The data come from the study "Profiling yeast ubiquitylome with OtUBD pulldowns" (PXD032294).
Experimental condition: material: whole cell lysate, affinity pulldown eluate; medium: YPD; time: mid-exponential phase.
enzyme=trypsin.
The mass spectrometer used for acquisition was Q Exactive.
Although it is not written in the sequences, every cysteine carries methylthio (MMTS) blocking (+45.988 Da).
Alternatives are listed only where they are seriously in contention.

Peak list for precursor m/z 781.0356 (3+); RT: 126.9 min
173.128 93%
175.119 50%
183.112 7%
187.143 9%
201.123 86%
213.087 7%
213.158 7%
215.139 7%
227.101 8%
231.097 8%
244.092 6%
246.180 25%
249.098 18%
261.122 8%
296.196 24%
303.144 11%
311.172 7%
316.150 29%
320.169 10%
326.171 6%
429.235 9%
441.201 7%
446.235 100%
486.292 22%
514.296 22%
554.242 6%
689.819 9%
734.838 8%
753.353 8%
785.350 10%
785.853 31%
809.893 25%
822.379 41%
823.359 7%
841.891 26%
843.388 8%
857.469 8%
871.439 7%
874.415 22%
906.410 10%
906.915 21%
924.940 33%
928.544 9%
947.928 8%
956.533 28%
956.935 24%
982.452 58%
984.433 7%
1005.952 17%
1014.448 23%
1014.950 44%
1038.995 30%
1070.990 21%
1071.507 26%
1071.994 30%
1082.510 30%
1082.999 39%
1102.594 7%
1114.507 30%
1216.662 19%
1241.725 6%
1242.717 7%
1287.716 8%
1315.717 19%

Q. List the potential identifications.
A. ISLDTELTM(ox)VREDNFDGVDR
Estimated probability: 99%

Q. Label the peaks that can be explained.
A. [(173.128, "a2+"), (175.119, "y1+"), (183.112, "b2-H2O+"), (187.143, "internal LT-CO"), (201.123, "b2+"), (213.087, "internal TE-H2O"), (215.139, "internal LT"), (231.097, "internal TE"), (296.196, "b3-H2O+"), (316.150, "internal SLD"), (429.235, "b4+"), (446.235, "y4+"), (753.353, "y13-CH4SO++"), (785.350, "y13++"), (809.893, "y14-CH4SO++"), (822.379, "y7+"), (841.891, "y14++"), (874.415, "y15-CH4SO++"), (906.410, "y15++"), (906.915, "y15++ iso1"), (924.940, "y16-CH4SO++"), (947.928, "y16-H2O++"), (956.935, "y16++"), (982.452, "y17-CH4SO++"), (1014.448, "y17++"), (1014.950, "y17++ iso1"), (1038.995, "y18-CH4SO++"), (1070.990, "y18++"), (1082.510, "y19-CH4SO++"), (1114.507, "y19++")]

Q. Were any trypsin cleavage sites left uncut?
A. Uncut after R11; total 1.

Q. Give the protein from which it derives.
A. Vacuolar transporter chaperone complex subunit 4 (VTC4, P47075), residues 374 to 393.

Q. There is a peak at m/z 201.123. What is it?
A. m/z 201.123: b2+, the first 2 residues (IS), charge 1+.